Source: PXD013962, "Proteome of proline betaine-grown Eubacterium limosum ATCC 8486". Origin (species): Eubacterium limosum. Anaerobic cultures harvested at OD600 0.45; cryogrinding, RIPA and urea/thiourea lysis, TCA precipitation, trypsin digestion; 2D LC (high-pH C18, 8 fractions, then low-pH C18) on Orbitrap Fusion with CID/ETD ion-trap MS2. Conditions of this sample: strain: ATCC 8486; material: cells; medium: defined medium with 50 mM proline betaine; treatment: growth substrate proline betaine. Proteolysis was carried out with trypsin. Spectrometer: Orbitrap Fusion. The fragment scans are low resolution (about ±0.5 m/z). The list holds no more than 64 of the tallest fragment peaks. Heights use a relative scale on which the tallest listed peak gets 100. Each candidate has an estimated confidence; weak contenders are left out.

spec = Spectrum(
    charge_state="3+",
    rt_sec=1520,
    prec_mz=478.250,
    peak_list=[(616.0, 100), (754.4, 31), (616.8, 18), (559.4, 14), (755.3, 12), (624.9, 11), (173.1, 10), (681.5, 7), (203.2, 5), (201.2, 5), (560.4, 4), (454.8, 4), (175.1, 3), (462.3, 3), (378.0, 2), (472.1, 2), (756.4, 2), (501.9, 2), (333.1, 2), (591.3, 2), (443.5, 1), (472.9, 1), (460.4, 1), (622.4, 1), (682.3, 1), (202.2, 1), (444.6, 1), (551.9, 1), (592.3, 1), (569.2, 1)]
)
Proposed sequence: AMIDDAEEKGLLK (confidence 0.99)
Mods: none
Theoretical neutral mass: 1431.7279 Da
Matched intensity: 53%
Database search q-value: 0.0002
Measured neutral mass: 1431.728 Da
Order taken from the database: D4-K13
Annotation: y11 2+ 616.0; y10 2+ 559.4; y12 2+ 681.5; b2 203.2; y12 3+ 454.8; a2 175.1